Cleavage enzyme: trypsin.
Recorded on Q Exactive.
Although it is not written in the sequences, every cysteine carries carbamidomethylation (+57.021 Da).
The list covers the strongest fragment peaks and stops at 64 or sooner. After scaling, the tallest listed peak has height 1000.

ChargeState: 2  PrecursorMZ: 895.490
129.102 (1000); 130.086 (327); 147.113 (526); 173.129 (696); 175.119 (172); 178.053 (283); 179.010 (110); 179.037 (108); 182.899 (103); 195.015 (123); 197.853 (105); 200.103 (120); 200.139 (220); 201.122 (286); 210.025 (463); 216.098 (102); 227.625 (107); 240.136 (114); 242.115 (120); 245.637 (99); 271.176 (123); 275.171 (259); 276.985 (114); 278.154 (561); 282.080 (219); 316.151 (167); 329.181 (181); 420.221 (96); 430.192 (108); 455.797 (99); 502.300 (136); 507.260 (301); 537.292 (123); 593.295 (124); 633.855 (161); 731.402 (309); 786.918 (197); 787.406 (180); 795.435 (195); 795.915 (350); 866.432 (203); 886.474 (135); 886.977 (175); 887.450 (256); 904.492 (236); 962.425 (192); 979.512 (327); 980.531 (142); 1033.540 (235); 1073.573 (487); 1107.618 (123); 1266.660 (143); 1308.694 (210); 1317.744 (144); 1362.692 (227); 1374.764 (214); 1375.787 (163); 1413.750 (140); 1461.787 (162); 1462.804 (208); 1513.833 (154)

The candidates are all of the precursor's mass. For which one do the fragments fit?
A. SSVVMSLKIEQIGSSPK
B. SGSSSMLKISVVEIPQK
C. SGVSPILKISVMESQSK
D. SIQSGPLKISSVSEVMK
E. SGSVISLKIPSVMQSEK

The answer is D. Matched b and y ions: 1 for A, 2 for B, 1 for C, 14 for D and 1 for E.

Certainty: 99%
Fragment assignments:
y1-H2O: 129.10
y1-NH3: 130.09
y1: 147.11
a2: 173.13
b2: 201.12
internal SGP: 242.12
y2: 278.15
internal VSE: 316.15
b3: 329.18
y5: 593.30
b13-H2O²⁺: 633.86
y14²⁺: 731.40
y15-NH3²⁺: 786.92
y15²⁺: 795.44
y8: 866.43
p-H2O²⁺: 886.47
p-NH3²⁺: 886.98
y9: 979.51
y10: 1107.62
y12: 1317.74
y13: 1374.76
b14: 1413.75
y14: 1461.79